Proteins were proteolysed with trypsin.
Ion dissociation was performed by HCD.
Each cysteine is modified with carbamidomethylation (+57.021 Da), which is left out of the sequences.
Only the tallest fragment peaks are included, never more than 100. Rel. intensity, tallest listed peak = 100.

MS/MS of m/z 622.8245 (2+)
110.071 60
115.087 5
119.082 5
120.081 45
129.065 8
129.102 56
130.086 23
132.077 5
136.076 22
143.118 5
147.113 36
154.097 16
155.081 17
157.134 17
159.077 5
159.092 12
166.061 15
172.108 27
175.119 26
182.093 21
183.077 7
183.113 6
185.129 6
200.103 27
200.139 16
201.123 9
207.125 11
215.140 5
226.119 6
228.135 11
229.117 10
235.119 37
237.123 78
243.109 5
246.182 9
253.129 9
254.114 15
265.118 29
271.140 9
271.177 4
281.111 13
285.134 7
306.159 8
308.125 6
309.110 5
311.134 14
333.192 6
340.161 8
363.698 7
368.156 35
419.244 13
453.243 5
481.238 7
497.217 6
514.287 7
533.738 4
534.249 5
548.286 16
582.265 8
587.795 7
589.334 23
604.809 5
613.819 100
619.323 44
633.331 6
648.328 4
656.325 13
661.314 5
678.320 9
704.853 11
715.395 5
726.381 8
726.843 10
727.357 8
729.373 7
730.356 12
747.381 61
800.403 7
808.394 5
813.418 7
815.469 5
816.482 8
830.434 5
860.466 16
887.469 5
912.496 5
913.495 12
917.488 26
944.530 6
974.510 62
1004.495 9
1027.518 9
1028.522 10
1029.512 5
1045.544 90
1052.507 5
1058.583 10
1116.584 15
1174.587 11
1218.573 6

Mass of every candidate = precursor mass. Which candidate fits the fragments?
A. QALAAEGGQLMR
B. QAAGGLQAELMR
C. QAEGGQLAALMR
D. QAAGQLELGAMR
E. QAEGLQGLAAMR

Option B. b and y ions matched in the spectrum: 6 for A, 13 for B, 6 for C, 8 for D and 5 for E.

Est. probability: 0.99
Fragment ions:
- y1, 175.119
- y2, 306.159
- y3, 419.244
- y4, 548.286
- y5, 619.323
- y6, 747.381
- y7, 860.466
- y8, 917.488
- y9, 974.510
- y10, 1045.544
- y11, 1116.584
- b2, 200.103
- b3, 271.140
- y6-H2O, 729.373
- y6-NH3, 730.356
- y10-NH3, 1028.522
- b2-H2O, 182.093
- b2-NH3, 183.077
- b3-H2O, 253.129
- b3-NH3, 254.114
- b4-NH3, 311.134
- b5-NH3, 368.156
- b6-NH3, 481.238
- b9-H2O, 808.394
- a2, 172.108
- precursor-H2O++, 613.819
- internal-AG, 129.065
- internal-GGL, 228.135